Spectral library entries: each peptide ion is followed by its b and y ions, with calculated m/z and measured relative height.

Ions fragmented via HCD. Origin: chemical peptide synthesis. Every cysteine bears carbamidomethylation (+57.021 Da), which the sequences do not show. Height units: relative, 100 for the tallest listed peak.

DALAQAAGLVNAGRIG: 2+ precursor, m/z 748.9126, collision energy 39
300.155 -- 100 [b3], 856.500 -- 83 [y9], 998.574 -- 81 [y11]
927.537 -- 79 [y10], 187.071 -- 79 [b2], 587.326 -- 44 [y6]
686.394 -- 43 [y7], 1126.633 -- 41 [y12], 371.193 -- 30 [b4]
1197.670 -- 27 [y13], 402.246 -- 21 [y4], 473.283 -- 19 [y5]
570.288 -- 18 [b6], 799.478 -- 18 [y8], 499.251 -- 6 [b5]
345.224 -- 6 [y3], 189.123 -- 5 [y2], 1310.754 -- 2 [y14]
641.325 -- 1 [b7]

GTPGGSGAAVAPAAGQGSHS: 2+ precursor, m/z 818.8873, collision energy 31
811.369 -- 100 [y9], 739.853 -- 92 [y18 2+], 882.406 -- 69 [y10]
981.475 -- 26 [y11], 1052.512 -- 21 [y12], 572.242 -- 18 [y6]
643.279 -- 13 [y7], 1180.571 -- 11 [y14], 243.109 -- 10 [y2]
387.162 -- 10 [y4], 1123.549 -- 6 [y13], 714.317 -- 6 [y8]
755.368 -- 5 [b10], 656.300 -- 5 [b9], 330.141 -- 4 [y3]
1267.603 -- 4 [y15], 826.405 -- 4 [b11], 1381.646 -- 4 [y17]
585.263 -- 4 [b8], 1324.624 -- 3 [y16], 515.221 -- 3 [y5]
790.377 -- 3 [y19 2+], 1478.698 -- 2 [y18], 159.076 -- 2 [b2]
370.172 -- 2 [b5], 457.204 -- 2 [b6], 313.151 -- 2 [b4]
514.226 -- 1 [b7], 691.326 -- 1 [y17 2+], 256.129 -- 1 [b3]
1250.612 -- 1 [b16], 1065.532 -- 1 [b14], 441.707 -- 1 [y10 2+]

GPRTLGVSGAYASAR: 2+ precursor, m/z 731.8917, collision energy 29
938.469 -- 100 [y10], 175.119 -- 95 [y1], 1152.601 -- 77 [y12]
782.379 -- 73 [y8], 311.183 -- 52 [b3], 1051.553 -- 49 [y11]
896.495 -- 36 [b10], 1288.664 -- 36 [b14], 703.381 -- 28 [y14 2+]
654.855 -- 28 [y13 2+], 695.347 -- 28 [y7], 1130.595 -- 25 [b12]
681.404 -- 20 [b7], 1059.558 -- 20 [b11], 881.448 -- 19 [y9]
1217.627 -- 17 [b13], 530.283 -- 14 [b11 2+], 246.156 -- 13 [y2]
768.436 -- 13 [b8], 448.751 -- 12 [b10 2+], 404.225 -- 12 [y4]
155.081 -- 11 [b2], 565.801 -- 11 [b12 2+], 412.230 -- 10 [b4]
567.289 -- 10 [y5], 525.314 -- 10 [b5], 333.188 -- 9 [y3]
638.326 -- 8 [y6], 609.317 -- 6 [b13 2+], 825.458 -- 5 [b9]
413.233 -- 4 [b9 2+]

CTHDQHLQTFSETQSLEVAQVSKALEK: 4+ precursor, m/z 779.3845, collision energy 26
973.568 -- 100 [y9], 1021.947 -- 97 [b17 2+], 147.113 -- 95 [y1]
892.373 -- 94 [b7], 675.404 -- 86 [y6], 900.884 -- 85 [b15 2+]
514.171 -- 82 [b4], 902.531 -- 81 [y8], 1048.050 -- 79 [y19 2+]
510.719 -- 79 [b8 2+], 923.991 -- 77 [y17 2+], 561.243 -- 72 [b9 2+]
262.086 -- 56 [b2], 774.472 -- 55 [y7], 1072.636 -- 54 [y10]
1112.079 -- 50 [y20 2+], 742.815 -- 47 [b12 2+], 390.148 -- 45 [b6 2+]
909.433 -- 43 [b24 3+], 857.368 -- 41 [b14 2+], 951.817 -- 38 [y25 3+]
276.155 -- 37 [y2], 1071.481 -- 36 [b18 2+], 1201.679 -- 35 [y11]
446.690 -- 34 [b7 2+], 793.339 -- 33 [b13 2+], 634.777 -- 33 [b10 2+]
536.822 -- 31 [y10 2+], 738.336 -- 31 [b19 3+], 657.885 -- 30 [y12 2+]
867.789 -- 30 [y23 3+], 600.925 -- 30 [b15 3+]

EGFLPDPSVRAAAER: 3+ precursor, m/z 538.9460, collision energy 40
478.767 -- 100 [y9 2+], 584.807 -- 12 [y11 2+], 175.119 -- 7 [y1]
187.071 -- 6 [b2], 585.301 -- 6 [b11 2+], 334.140 -- 4 [b3]
517.273 -- 2 [y5], 641.349 -- 2 [y12 2+], 536.281 -- 2 [y10 2+]
656.338 -- 1 [b13 2+], 430.241 -- 1 [y8 2+], 446.236 -- 1 [y4]
386.725 -- 1 [y7 2+], 714.883 -- 1 [y13 2+], 375.199 -- 1 [y3]
743.394 -- 1 [y14 2+], 337.191 -- 1 [y6 2+], 304.162 -- 1 [y2]
956.527 -- 1 [y9], 673.374 -- 1 [y6], 772.442 -- 1 [y7]

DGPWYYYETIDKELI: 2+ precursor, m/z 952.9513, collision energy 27
619.251 -- 100 [b5], 1286.651 -- 80 [y10], 1123.588 -- 66 [y9]
830.862 -- 66 [b13 2+], 456.188 -- 49 [b4], 782.314 -- 47 [b6]
245.186 -- 46 [y2], 270.108 -- 46 [b3], 617.350 -- 39 [y5]
866.927 -- 35 [y13 2+], 960.525 -- 32 [y8], 831.482 -- 26 [y7]
502.324 -- 26 [y4], 1449.715 -- 25 [y11], 1074.420 -- 18 [b8]
132.102 -- 17 [y1], 730.435 -- 16 [y6], 887.404 -- 14 [b14 2+]
945.378 -- 13 [b7], 1175.468 -- 9 [b9]

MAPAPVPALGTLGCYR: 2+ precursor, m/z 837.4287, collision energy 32
1107.562 -- 100 [y10], 1303.683 -- 48 [y12], 554.284 -- 33 [y10 2+]
826.388 -- 19 [y7], 300.138 -- 19 [b3], 939.472 -- 11 [y8]
203.085 -- 9 [b2], 1374.720 -- 7 [y13], 371.175 -- 6 [b4]
1010.509 -- 5 [y9], 555.234 -- 5 [y4], 1471.773 -- 5 [y14]
1206.630 -- 5 [y11], 736.390 -- 4 [y14 2+], 668.318 -- 4 [y5]
567.296 -- 3 [b6], 769.366 -- 3 [y6], 175.119 -- 2 [y1]
652.345 -- 2 [y12 2+], 687.864 -- 2 [y13 2+], 470.239 -- 2 [y8 2+]
468.228 -- 1 [b5]

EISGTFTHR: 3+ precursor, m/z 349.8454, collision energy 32
175.119 -- 100 [y1], 413.226 -- 90 [y3], 560.294 -- 81 [y4]
312.178 -- 38 [y2], 661.342 -- 19 [y5], 359.685 -- 16 [y6 2+]
280.651 -- 15 [y4 2+], 718.363 -- 14 [y6], 331.174 -- 12 [y5 2+]
403.201 -- 10 [y7 2+]

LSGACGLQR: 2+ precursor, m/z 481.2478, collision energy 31
761.372 -- 100 [y7], 848.404 -- 74 [y8], 633.314 -- 52 [y5]
201.123 -- 51 [b2], 424.706 -- 26 [y8 2+], 473.283 -- 20 [y4]
317.160 -- 17 [y5 2+], 704.351 -- 16 [y6], 175.119 -- 14 [y1]
258.145 -- 12 [b3], 381.190 -- 10 [y7 2+], 303.178 -- 9 [y2]
352.679 -- 8 [y6 2+]

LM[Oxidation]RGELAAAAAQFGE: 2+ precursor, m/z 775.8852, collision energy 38
429.729 -- 100 [b8 2+], 205.082 -- 77 [y2], 465.247 -- 69 [b9 2+]
148.060 -- 53 [y1], 394.210 -- 35 [b7 2+], 352.150 -- 35 [y3]
858.450 -- 33 [b8], 929.487 -- 31 [b9], 787.413 -- 18 [b7]
1000.524 -- 17 [b10], 1071.562 -- 17 [b11], 500.766 -- 15 [b10 2+]
603.292 -- 13 [b5], 1199.620 -- 8 [b12], 716.376 -- 7 [b6]
417.228 -- 5 [b3], 480.209 -- 3 [y4], 474.249 -- 2 [b4]
261.127 -- 2 [b2], 536.284 -- 1 [b11 2+], 673.848 -- 1 [b13 2+]
1290.644 -- 1 [y13], 551.246 -- 1 [y5], 600.314 -- 1 [b12 2+]

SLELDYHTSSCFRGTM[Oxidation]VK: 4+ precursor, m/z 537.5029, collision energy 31
645.302 -- 100 [y11 2+], 649.629 -- 84 [y16 3+], 201.123 -- 74 [b2]
713.832 -- 59 [y12 2+], 606.615 -- 55 [y15 3+], 568.920 -- 39 [y14 3+]
147.113 -- 36 [y1], 476.224 -- 35 [y12 3+], 852.877 -- 31 [y14 2+]
530.578 -- 30 [y13 3+], 594.779 -- 25 [y10 2+], 795.364 -- 22 [y13 2+]
330.166 -- 11 [b3], 246.181 -- 9 [y2], 687.324 -- 8 [y17 3+]
551.263 -- 4 [y9 2+], 1289.598 -- 4 [y11], 1188.550 -- 3 [y10]